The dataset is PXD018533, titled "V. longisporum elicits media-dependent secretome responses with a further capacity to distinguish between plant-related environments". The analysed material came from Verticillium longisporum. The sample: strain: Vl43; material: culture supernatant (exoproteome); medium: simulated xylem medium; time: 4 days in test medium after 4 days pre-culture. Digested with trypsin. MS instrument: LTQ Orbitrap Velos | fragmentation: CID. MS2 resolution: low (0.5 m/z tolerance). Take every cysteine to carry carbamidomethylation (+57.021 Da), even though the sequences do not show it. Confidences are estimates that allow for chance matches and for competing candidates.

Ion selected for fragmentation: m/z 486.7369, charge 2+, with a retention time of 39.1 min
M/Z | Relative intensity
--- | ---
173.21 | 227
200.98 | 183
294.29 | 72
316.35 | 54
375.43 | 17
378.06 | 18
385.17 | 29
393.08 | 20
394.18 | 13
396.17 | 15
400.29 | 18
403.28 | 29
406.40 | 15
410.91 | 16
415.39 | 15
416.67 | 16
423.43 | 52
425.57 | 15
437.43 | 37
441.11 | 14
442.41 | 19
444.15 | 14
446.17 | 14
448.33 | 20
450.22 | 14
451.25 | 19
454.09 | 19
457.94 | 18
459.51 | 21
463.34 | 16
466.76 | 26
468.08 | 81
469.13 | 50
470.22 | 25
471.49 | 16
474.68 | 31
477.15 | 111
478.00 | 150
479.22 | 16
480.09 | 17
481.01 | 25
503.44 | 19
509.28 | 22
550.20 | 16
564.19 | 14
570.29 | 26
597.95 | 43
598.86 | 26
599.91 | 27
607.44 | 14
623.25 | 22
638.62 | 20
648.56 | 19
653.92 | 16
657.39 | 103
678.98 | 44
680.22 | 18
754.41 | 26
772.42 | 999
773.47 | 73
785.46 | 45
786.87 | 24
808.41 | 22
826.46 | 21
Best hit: SLDSFEFK, firm, 99%
Elemental formula: C45H65N9O15
Precursor error: -0.8 ppm
Bonds covered: 6 of 7
Annotated peaks: 294.29 = y2 | 423.43 = y3 | 570.29 = y4 | 657.39 = y5 | 772.42 = y6 | 200.98 = b2 | 316.35 = b3 | 403.28 = b4 | 826.46 = b7 | 754.41 = y6-H2O | 385.17 = b4-H2O | 808.41 = b7-H2O | 173.21 = a2 | 478.00 = precursor-H2O^2+ | 773.47 = y6 isotope